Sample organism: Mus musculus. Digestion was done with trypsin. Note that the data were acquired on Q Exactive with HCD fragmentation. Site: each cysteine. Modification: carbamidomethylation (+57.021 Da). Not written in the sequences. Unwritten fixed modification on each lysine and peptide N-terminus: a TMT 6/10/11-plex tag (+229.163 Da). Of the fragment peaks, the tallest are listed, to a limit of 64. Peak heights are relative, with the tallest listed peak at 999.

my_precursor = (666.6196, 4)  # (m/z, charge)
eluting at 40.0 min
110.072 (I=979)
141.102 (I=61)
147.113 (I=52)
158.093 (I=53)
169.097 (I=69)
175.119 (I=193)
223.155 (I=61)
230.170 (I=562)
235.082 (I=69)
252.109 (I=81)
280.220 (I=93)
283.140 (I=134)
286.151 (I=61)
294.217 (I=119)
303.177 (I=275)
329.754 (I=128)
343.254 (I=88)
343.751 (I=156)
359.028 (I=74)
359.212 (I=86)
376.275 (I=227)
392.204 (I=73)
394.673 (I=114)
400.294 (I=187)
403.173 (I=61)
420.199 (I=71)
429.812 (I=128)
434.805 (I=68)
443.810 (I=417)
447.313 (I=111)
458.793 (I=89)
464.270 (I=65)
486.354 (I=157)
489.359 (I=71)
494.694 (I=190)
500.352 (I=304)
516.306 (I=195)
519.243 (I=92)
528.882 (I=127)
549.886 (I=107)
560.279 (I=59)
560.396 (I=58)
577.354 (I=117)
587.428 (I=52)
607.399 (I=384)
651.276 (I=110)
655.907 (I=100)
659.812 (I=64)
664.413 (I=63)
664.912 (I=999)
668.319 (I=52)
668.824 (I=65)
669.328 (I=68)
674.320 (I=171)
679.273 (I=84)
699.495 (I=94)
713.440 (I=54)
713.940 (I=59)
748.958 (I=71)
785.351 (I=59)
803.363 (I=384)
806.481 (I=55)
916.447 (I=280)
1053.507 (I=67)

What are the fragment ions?
y1 +R = 175.12 | y2 +Q = 303.18 | y4 +QE = 560.28 | y5 +N = 674.32 | y6 +E = 803.36 | y7 +I = 916.45 | y8 +H = 1053.51 | y11 2+ +PAN = 668.32 | b1 +K = 587.43 | b1 2+ = 294.22 | b2 2+ +V = 343.75 | b3 2+ +L = 400.29 | b4 2+ +S = 443.81 | b5 2+ +L = 500.35 | b6 2+ +V = 549.89 | b7 2+ +D = 607.40 | b8 2+ +D = 664.91 | b9 2+ +P = 713.44 | b10 2+ +A = 748.96 | y1-NH3 = 158.09 | y2-NH3 = 286.15 | y6-H2O = 785.35 | y11-NH3 2+ = 659.81 | b4-H2O 2+ = 434.81 | b8-H2O 2+ = 655.91 | internal PA-CO = 141.10 | internal PA = 169.10 | internal NH = 252.11 | internal PAN = 283.14 | internal PANH = 420.20 | imm. H = 110.07 | intact tag = 230.17 | y11 2+ isotope = 668.82 | y11 2+ 2nd isotope = 669.33 | b9 2+ isotope = 713.94

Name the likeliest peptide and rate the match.
- KVLSLVDDPANHIENQEQR, probability 0.99

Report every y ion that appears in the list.
y1, y2, y4, y5, y6, y7, y8 and y11.

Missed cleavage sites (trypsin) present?
1, after K1.